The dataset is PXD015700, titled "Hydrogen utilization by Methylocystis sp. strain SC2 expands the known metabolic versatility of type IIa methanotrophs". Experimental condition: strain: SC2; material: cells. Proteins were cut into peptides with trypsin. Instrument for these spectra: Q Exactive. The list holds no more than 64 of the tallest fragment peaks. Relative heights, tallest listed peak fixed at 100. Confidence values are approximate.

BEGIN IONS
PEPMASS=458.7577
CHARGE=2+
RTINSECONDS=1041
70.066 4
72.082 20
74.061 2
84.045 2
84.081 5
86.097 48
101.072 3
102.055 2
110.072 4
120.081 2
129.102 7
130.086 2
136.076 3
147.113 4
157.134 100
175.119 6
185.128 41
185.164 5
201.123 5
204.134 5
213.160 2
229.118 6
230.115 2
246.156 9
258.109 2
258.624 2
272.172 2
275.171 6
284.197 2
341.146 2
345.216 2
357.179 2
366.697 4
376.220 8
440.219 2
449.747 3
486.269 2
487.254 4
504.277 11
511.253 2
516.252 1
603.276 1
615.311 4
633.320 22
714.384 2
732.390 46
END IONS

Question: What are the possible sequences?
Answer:
#1 ALVETLDR - 0.90

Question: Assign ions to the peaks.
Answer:
y1	175.119
y4	504.277
y5	633.320
y6	732.390
y6^2	366.697
b2	185.128
b3	284.197
y4-18	486.269
y4-17	487.254
y5-18	615.311
y6-18	714.384
a2	157.134
int. LV-28	185.164
int. VE-28	201.123
int. LV	213.160
int. VE	229.118
immonium V	72.082
immonium T	74.061
immonium E-18	84.045
immonium L/I	86.097
immonium E	102.055

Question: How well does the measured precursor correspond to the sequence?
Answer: Theory gives m/z 458.7585; the error is then -1.9 ppm.

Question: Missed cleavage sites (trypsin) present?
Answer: Count: 0.

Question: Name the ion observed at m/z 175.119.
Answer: The ion y1 accounts for m/z 175.119: the last residue (R), charge 1+.

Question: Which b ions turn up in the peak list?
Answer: b2 and b3.